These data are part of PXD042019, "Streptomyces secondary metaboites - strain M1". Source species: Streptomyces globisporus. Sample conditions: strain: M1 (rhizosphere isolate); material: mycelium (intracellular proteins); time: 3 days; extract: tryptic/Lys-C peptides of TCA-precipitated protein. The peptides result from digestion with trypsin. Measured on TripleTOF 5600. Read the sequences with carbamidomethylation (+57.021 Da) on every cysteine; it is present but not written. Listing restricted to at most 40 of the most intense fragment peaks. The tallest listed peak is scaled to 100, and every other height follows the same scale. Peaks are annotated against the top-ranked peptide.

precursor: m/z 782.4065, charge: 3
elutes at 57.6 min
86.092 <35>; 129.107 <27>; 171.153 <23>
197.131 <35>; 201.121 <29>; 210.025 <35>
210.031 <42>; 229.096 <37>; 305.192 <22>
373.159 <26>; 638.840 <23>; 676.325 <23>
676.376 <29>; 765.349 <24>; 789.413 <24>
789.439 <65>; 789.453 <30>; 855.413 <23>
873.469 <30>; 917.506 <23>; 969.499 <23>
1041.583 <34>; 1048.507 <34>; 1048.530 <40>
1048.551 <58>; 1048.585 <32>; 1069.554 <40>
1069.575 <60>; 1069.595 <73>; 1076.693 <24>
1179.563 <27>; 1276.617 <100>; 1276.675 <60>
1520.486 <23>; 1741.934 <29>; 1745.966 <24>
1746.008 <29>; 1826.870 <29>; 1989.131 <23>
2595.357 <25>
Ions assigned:
789.439,y6
1048.530,y8
1179.563,y9
1276.617,y10
873.469,b8
1069.575,b10
1041.583,a10
Likeliest peptide: VVGVHFFSPVPMMQLCELVR
Reliability: 90%
Modifications: only the fixed ones | Elemental formula: C107H169N27O26S3 | Calculated monoisotopic mass: 2344.1894 Da | Share of listed intensity explained: 26% | Bonds covered: 5 of 19 | Residues the ladder does not order: V1-S8, P9-V10, M13-Q14, L15-R20